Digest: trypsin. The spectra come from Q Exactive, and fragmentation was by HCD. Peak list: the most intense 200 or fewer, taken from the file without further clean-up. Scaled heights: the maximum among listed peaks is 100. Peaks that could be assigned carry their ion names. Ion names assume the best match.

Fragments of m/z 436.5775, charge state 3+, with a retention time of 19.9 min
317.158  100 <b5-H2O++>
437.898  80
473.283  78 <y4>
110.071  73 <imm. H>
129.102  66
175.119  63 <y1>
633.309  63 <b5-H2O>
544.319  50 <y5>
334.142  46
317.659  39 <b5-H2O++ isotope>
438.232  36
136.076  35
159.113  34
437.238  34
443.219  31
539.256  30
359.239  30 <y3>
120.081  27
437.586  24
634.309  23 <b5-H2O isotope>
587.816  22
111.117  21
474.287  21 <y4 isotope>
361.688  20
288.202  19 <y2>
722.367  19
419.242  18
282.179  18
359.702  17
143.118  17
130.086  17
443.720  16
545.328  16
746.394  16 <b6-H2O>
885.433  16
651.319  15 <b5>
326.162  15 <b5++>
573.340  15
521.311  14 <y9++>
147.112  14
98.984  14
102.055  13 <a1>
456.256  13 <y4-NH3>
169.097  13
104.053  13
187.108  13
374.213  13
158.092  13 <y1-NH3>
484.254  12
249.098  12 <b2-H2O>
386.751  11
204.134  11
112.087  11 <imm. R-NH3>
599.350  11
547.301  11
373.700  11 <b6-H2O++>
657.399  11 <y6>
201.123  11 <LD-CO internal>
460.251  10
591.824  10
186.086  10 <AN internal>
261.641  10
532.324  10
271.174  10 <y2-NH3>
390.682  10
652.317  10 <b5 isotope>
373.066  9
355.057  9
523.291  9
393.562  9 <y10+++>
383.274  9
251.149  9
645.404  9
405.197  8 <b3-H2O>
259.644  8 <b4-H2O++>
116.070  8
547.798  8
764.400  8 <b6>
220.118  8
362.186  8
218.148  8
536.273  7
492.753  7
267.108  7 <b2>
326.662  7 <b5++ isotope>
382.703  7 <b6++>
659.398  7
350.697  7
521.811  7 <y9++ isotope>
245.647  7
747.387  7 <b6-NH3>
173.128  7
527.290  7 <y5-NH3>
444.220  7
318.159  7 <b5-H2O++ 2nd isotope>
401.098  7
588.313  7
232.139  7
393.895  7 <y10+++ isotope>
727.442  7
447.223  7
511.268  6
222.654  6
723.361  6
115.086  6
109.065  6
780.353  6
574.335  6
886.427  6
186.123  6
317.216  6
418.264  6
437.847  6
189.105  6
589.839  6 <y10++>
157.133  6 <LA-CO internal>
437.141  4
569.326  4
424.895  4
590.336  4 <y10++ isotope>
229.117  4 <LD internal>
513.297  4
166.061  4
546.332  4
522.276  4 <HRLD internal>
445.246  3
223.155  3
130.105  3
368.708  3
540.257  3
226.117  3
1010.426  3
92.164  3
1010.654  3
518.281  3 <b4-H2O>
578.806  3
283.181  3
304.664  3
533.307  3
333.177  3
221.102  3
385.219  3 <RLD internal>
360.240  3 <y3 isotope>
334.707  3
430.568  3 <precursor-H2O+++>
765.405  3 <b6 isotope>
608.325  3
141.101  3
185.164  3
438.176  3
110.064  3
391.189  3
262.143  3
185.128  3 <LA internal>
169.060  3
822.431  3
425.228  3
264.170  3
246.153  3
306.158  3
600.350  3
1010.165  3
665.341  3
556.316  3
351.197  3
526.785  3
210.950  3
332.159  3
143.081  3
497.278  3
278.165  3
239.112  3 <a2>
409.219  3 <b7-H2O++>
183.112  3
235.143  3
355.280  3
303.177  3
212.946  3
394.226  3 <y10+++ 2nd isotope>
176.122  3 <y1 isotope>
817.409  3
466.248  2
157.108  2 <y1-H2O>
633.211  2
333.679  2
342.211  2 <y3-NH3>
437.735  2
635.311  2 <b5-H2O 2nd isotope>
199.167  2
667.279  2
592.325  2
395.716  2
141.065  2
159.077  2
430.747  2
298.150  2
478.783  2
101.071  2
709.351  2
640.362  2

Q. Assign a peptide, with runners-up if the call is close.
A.
  EHRLDLANALR (prob. 0.99)
Probable second peptide in the scan: KYPAIVSVYGGPHAQR, 4+, precursor 436.49. Ions: y2 303.177, y3 374.213, b4 460.251, b5 573.340, y5 608.325, y6 665.341, y7 722.367, y8 885.433